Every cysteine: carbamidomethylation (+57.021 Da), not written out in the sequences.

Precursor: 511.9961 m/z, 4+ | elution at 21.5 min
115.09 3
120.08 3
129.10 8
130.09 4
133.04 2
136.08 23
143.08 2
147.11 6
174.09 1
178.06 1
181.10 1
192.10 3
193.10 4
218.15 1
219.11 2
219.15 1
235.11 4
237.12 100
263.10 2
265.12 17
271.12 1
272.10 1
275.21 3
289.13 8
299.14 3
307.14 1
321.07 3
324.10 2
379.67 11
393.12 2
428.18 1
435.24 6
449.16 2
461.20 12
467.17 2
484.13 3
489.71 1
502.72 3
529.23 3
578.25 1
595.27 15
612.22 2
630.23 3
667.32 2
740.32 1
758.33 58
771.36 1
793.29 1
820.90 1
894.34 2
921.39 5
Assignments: 147.11 [y1], 218.15 [y2], 771.36 [y13(2+)], 820.90 [y14(2+)], 143.08 [b2], 129.10 [y1-H2O], 130.09 [y1-NH3], 115.09 [a2], 120.08 [Imm-F], 133.04 [Imm-C(cam)], 136.08 [Imm-Y]
Rank 1: AADFVESKDVCKNYAEAK 0.90
Formula: C88H137N23O31S | Theoretical neutral mass: 2043.9572 Da | Error: -0.9 ppm | Matched intensity: 16% | Backbone bonds with an ion: 5 of 17 | Protein: Albumin (ALB, P02768) | Observed mass: 2043.955 Da
Another precursor seems to contribute: RENELTYYCCK (3+), giving 307.14 [y2], 467.17 [y3], 529.23 [b4], 630.23 [y4], 793.29 [y5], 894.34 [y6]

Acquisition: The sample was sourced from Homo sapiens. Conditions of this sample: material: urine; clinical group: healthy; extract: protein fraction (ultrafiltration retentate, digested); fraction: fraction 7-9; method: LC-MS/MS, Q Exactive. Fragmented by HCD.